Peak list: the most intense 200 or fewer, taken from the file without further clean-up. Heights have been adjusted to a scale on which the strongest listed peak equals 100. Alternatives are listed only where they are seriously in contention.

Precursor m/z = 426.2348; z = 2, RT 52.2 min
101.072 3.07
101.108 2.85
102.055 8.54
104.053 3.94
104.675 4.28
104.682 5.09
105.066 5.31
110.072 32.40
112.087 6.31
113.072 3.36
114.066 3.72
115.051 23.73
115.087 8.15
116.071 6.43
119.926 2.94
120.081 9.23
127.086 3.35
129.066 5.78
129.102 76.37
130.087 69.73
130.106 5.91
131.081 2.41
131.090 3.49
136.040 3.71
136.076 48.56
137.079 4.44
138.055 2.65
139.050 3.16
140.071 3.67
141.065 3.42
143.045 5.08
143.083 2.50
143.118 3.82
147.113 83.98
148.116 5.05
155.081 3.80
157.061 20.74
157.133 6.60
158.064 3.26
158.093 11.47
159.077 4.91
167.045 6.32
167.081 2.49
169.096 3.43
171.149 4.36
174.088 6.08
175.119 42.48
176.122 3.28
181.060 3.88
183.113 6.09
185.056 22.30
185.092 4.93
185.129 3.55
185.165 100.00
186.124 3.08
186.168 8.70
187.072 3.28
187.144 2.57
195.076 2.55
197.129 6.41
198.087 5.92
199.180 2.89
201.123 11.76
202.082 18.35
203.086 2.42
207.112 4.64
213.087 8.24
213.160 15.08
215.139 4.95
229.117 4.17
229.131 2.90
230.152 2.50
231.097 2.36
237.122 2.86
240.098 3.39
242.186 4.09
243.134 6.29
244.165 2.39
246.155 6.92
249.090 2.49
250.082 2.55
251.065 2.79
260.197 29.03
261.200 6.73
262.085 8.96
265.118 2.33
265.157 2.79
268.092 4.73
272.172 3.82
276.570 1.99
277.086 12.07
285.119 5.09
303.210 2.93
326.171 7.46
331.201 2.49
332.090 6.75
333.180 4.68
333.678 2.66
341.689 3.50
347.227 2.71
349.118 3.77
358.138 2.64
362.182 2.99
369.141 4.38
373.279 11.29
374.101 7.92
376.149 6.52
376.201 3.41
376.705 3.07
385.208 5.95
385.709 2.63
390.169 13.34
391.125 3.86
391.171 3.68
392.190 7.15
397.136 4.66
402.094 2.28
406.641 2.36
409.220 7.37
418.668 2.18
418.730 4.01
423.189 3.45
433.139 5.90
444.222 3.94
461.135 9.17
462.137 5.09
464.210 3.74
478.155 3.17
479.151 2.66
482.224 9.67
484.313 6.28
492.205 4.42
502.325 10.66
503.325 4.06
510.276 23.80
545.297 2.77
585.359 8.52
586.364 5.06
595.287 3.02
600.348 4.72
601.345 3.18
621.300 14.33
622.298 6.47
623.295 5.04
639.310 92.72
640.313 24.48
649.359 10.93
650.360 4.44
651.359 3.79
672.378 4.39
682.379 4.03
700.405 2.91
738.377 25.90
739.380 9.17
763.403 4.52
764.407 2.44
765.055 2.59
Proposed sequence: LVETYAR
Assignment confidence: 0.99
Matched intensity: 31%
Bond coverage: 5 of 6
Protein: aconitate hydratase (acnD, A0ABR4RIT8)
Protein positions: 327-333
Protein's organism: Bordetella bronchiseptica
Precursor neutral mass: 850.455 Da
Annotation: 102.055 imm E, 112.087 imm R-NH3, 136.076 imm Y, 137.079 imm Y 13C, 158.093 y1-NH3, 175.119 y1, 176.122 y1 13C, 185.165 a2, 186.168 a2 13C, 213.160 b2, 229.131 y2-NH3, 246.155 y2, 392.190 y3-NH3, 409.220 y3, 621.300 y5-H2O, 622.298 y5-H2O 13C, 639.310 y5, 640.313 y5 13C, 738.377 y6, 739.380 y6 13C
Likely co-fragmented peptide: SNM(ox)ELLK, 2+, precursor 425.72. Ions: 147.113 y1, 202.082 b2, 260.197 y2, 349.118 b3, 373.279 y3, 502.325 y4, 649.359 y5, 763.403 y6

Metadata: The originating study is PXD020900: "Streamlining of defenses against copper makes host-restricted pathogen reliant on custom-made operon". Sample source (organism): Bordetella bronchiseptica. Conditions of this sample: material: cells; medium: Stainer-Scholte medium. Digestion: trypsin. MS/MS acquired on Q Exactive.